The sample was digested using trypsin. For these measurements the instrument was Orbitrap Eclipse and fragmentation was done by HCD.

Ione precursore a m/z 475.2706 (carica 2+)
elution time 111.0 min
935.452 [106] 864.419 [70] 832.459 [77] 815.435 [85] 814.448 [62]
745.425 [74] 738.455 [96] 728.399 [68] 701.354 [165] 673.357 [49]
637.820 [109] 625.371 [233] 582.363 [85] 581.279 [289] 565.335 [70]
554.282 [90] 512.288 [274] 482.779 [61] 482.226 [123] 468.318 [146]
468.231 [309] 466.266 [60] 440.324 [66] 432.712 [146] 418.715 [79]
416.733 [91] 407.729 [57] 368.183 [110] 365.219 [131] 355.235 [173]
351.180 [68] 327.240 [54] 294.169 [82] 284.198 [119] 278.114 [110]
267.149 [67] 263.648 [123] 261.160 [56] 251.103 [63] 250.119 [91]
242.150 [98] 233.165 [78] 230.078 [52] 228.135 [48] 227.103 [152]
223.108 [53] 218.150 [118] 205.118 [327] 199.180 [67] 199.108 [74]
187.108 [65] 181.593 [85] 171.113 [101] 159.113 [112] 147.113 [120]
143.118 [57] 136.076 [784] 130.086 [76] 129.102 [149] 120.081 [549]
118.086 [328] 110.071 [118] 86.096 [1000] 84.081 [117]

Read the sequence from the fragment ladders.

Since the precursor at m/z 475.2706 has charge 2+, its neutral mass is 948.527 Da.

Reading the y ions from the C-terminus, with water plus a proton (19.018) as the start:
y1 118.086: +99.068 = V
y2 205.118: +87.032 = S
y3 368.183: +163.065 = Y
y4 482.226: +114.043 = N
What is left from the last y ion to MH+: 467.31 = an unassigned stretch

b series (read from the N-terminus; start 1.007, a proton):
b2 171.113: +170.106 = a gap that could be A + V, or G + L/I
b3 284.198: +113.085 = L/I
b4 355.235: +71.037 = A
b5 468.318: +113.083 = L/I
b6 582.363: +114.045 = N
b7 745.425: +163.062 = Y
b8 832.459: +87.034 = S
From the last b ion to the whole peptide (MH+, less water): 99.06 = V

Together the steps give [gap 170.106]LALNYSV, with each open stretch written as its mass. I and L are not distinguished.

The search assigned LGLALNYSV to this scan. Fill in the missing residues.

LG accounts for the 170.106 gap (calc. 170.106).
Calculated mass 948.528 Da; observed 948.527 Da.

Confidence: 99%
Fragment assignments: 86.096 immonium L/I | 118.086 y1 | 136.076 immonium Y | 143.118 a2 | 171.113 b2 | 187.108 y2-H2O | 205.118 y2 | 223.108 YS-CO internal | 228.135 LN internal | 242.150 GLA internal | 250.119 NY-CO internal | 251.103 YS internal | 278.114 NY internal | 284.198 b3 | 327.240 a4 | 355.235 b4 | 368.183 y3 | 440.324 a5 | 466.266 precursor-H2O++ | 468.318 b5 | 482.226 y4 | 565.335 b6-NH3 | 582.363 b6 | 728.399 b7-NH3 | 745.425 b7 | 814.448 b8-H2O | 815.435 b8-NH3 | 832.459 b8